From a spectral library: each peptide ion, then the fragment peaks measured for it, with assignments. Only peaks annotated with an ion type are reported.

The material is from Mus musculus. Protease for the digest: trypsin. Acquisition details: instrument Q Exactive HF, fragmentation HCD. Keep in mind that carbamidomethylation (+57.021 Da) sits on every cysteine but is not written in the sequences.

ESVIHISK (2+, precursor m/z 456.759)
129.10;1000 (y1-H2O),130.09;526 (y1-NH3),147.11;713 (y1),189.09;340 (a2),199.07;398 (b2-H2O),
216.13;159 (y2-H2O),217.08;222 (b2),234.14;659 (y2),242.65;135 (y4(2+)),298.14;172 (b3-H2O),
299.19;123 (y5(2+)),338.18;135 (int HIS),347.23;647 (y3),350.22;370 (int VIH),364.23;435 (int IHI),
437.25;187 (int SVIH),447.75;125 (prec-H2O(2+)),466.28;122 (y4-H2O),484.29;949 (y4),548.28;526 (b5-H2O),
597.37;550 (y5),696.44;163 (y6),783.47;108 (y7)
Assignment confidence: 0.99

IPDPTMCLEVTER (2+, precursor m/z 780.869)
175.12;959 (y1),183.15;315 (a2),211.14;157 (b2),314.13;129 (int DPT),326.17;577 (b3),
504.27;181 (y4),618.29;565 (y10(2+)),633.32;161 (y5),746.40;137 (y6),906.43;582 (y7),
1037.49;550 (y8),1120.53;128 (y9-H2O),1138.50;616 (y9),1218.57;161 (y10-NH3),1235.58;1000 (y10),
1350.59;375 (y11)
Assignment confidence: 0.99

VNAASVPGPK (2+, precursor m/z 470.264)
127.09;40 (int PG-CO),129.10;236 (y1-H2O),130.09;183 (y1-NH3),147.11;211 (y1),155.08;45 (int PG),
158.09;95 (int NA-CO),186.09;57 (int NA),186.12;50 (a2),197.09;136 (b2-NH3),214.12;283 (b2),
226.15;53 (y2-H2O),244.16;220 (y2),257.12;19 (int NAA),268.13;29 (b3-NH3),283.17;19 (y3-H2O),
285.15;79 (b3),301.19;104 (y3),380.23;35 (y4-H2O),398.24;1000 (y4),497.31;39 (y5),
584.34;165 (y6),655.38;154 (y7),726.41;193 (y8),840.45;61 (y9)
Assignment confidence: 0.99

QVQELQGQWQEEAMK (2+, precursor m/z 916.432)
129.10;641 (y1-H2O),130.09;294 (y1-NH3),147.11;471 (y1),200.14;725 (a2),210.12;301 (b2-H2O),
211.11;237 (b2-NH3),228.13;394 (b2),338.18;232 (b3-H2O),339.17;640 (b3-NH3),349.19;258 (y3),
356.19;127 (b3),467.22;248 (b4-H2O),468.21;561 (b4-NH3),478.23;284 (y4),485.24;240 (b4),
607.27;291 (y5),735.34;135 (y6),921.41;478 (y7),1079.52;113 (b9-H2O),1106.49;1000 (y9),
1217.53;450 (y10-NH3)
Assignment confidence: 0.99

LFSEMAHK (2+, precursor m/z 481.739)
120.08;1000 (immonium F),129.10;479 (y1-H2O),130.09;279 (y1-NH3),147.11;315 (y1),189.09;27 (int SE-CO),
207.11;28 (int FS-CO),209.10;82 (int AH),217.08;23 (int SE),233.16;372 (a2),235.11;21 (int FS),
261.16;77 (b2),266.16;115 (y2-H2O),284.17;227 (y2),355.21;93 (y3),486.25;61 (y4),
615.29;23 (y5),684.32;31 (y6-H2O),702.32;249 (y6),849.39;76 (y7)
Assignment confidence: 0.99